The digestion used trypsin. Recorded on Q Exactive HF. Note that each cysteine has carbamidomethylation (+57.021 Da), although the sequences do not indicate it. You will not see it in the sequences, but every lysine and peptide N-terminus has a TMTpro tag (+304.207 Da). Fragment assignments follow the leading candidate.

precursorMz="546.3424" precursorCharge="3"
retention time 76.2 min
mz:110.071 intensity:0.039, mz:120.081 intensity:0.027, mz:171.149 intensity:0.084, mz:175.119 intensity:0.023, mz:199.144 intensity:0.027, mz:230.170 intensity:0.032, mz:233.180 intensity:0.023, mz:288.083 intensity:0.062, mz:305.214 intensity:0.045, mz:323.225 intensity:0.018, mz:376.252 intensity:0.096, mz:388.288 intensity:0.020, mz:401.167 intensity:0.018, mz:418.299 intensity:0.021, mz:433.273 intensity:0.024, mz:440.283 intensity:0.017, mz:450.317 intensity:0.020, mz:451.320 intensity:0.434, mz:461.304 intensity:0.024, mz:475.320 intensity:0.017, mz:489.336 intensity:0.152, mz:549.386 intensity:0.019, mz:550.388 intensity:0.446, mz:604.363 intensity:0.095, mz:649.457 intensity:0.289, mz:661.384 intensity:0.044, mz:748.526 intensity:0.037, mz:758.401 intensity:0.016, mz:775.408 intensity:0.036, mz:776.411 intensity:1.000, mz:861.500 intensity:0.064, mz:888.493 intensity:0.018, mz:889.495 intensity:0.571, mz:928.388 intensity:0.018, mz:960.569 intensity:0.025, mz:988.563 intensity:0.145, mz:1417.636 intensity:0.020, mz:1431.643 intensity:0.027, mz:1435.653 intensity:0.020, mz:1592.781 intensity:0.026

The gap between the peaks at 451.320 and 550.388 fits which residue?
The two peaks differ by 99.068; this matches valine (V), residue mass 99.068.

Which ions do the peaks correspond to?
* 451.320 = y1 +K
* 550.388 = y2 +V
* 649.457 = y3 +V
* 748.526 = y4 +V
* 376.252 = b1 +A
* 489.336 = b2 +L
* 604.363 = b3 +N[Deamidated]
* 661.384 = b4 +G
* 776.411 = b5 +D
* 889.495 = b6 +L
* 988.563 = b7 +V
* 758.401 = b5-H2O
* 861.500 = a6
* 960.569 = a7
* 171.149 = internal-VV-CO
* 199.144 = internal-VV
* 288.083 = internal-N[Deamidated]GD
* 401.167 = internal-LN[Deamidated]GD
* 305.214 = whole tag

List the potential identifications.
ALN[Deamidated]GDLVVVK, probability 99%

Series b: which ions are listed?
b1, b2, b3, b4, b5, b6 and b7.

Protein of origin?
DIS3-like exonuclease 2 (Dis3l2, A0A0G2K6W6), residues 105 to 114.